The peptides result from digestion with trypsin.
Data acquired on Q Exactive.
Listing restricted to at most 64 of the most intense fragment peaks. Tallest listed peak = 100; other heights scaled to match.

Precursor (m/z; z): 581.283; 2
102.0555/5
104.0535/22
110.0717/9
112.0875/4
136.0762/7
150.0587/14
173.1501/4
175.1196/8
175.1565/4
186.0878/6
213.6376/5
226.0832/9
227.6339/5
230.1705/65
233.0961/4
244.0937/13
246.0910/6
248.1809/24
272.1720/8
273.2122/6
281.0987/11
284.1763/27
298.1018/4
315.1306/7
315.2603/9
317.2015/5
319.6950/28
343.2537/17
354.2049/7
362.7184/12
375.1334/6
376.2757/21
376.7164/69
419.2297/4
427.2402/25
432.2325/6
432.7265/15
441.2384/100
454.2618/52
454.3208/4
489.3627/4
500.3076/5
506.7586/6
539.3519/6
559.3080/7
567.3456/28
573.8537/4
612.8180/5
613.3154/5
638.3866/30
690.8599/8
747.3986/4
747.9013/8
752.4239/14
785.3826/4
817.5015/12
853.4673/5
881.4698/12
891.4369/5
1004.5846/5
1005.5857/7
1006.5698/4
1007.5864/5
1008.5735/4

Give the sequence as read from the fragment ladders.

Converting the precursor at m/z 581.283 (2+) to neutral mass gives 1160.551 Da.

Start at 1.007 (a proton) and follow the b series from the N-terminus:
b1 317.2015: +316.1942 = S with the terminal +229.16
b2 454.2618: +137.0603 = H
b3 567.3456: +113.0838 = L/I
b4 638.3866: +71.0410 = A
b5 752.4239: +114.0373 = N
b6 881.4698: +129.0459 = E
From the last b ion to the whole peptide (MH+, less water): 262.08 = a gap that fits D + F, or D + M(+15.99), or M + M (order open)

So far the sequence reads [TMT6plex]-SHLANE[262.08], with masses in place of the unread parts. Any L could be I.

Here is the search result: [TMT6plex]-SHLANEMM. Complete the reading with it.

MM weighs 262.081, for the gap of 262.08.
Total: 1160.552 Da calculated, 1160.551 Da from the precursor.

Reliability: confident, 99%
Peak identities: 150.0587 (y(1)), 281.0987 (y(2)), 317.2015 (b(1)), 454.2618 (b(2)), 567.3456 (b(3)), 638.3866 (b(4)), 319.6950 (b(4) 2+), 752.4239 (b(5)), 376.7164 (b(5) 2+), 881.4698 (b(6)), 441.2384 (b(6) 2+), 506.7586 (b(7) 2+), 432.2325 (b(6)-H2O 2+), 432.7265 (b(6)-NH3 2+), 539.3519 (a(3)), 186.0878 (internal-AN), 226.0832 (internal-NE-H2O), 244.0937 (internal-NE), 315.1306 (internal-ANE), 375.1334 (internal-NEM), 102.0555 (imm E), 104.0535 (imm M), 110.0717 (imm H), 230.1705 (tag ion)